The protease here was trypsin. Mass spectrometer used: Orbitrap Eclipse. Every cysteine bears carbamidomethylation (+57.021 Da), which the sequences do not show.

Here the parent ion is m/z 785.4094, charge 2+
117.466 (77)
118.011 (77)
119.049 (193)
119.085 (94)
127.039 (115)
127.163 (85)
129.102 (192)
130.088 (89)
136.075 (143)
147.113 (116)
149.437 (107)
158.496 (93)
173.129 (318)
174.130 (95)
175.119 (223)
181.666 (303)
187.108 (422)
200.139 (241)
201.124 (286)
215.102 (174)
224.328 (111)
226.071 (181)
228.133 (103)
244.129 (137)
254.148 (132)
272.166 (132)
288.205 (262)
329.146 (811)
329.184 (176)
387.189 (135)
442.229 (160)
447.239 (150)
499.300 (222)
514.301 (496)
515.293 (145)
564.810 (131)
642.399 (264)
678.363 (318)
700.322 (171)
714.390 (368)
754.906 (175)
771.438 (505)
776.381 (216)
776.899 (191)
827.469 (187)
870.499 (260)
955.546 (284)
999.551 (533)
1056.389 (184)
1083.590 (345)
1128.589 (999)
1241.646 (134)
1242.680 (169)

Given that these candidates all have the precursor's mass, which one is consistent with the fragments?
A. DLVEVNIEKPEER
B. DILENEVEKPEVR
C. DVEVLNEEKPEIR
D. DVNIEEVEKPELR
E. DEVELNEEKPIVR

D

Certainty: almost certain, 99%
Annotated peaks:
175.119 → y1
187.108 → a2
200.139 → internal NI-CO
215.102 → b2
228.133 → internal NI
288.205 → y2
329.146 → b3
442.229 → b4
514.301 → y4
642.399 → y5
678.363 → y11++
700.322 → b6
771.438 → y6
776.899 → precursor-NH3++
870.499 → y7
999.551 → y8
1128.589 → y9